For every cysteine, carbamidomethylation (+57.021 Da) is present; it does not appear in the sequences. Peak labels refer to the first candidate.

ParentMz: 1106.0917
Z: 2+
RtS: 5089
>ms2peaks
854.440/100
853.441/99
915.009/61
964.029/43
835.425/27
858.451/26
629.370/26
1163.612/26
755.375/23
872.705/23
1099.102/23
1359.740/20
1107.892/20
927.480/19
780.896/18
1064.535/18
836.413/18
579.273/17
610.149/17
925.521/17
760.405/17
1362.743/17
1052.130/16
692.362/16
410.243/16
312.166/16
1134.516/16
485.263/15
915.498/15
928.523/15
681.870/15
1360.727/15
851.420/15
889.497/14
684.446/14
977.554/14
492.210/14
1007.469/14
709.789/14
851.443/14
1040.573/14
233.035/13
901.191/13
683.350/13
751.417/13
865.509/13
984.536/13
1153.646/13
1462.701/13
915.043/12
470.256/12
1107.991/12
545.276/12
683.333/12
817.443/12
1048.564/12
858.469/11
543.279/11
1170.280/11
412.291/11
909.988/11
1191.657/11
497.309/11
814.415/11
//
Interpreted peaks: 579.27: y(5); 692.36: y(6); 1048.56: y(10); 543.28: b(6); 853.44: b(9); 1064.54: b(11); 1163.61: b(12); 410.24: b(5)-H2O; 835.43: b(9)-H2O; 836.41: b(9)-NH3; 854.44: b(9) iso1
Proposed peptide: VAVSADPNVPNVVVTGLTLVCS (85%)
Modifications: only the fixed ones | Share of listed intensity explained: 29% | Cleavages seen: 6 of 21 | Protein: Rho GDP-dissociation inhibitor 1 (ARHGDIA, P52565) | Taxon: Homo sapiens | Neutral mass: 2210.169 Da | Termini: one end was not made by the enzyme | Order not shown by the fragments: V1-D6, P7-V9, P10-N11, V13-G16, T18-S22

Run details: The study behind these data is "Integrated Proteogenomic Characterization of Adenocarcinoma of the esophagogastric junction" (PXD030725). The analysed material came from Homo sapiens. Experimental condition: material: esophagogastric junction tissue. Protein digestion was performed with trypsin. Source instrument: autoflex.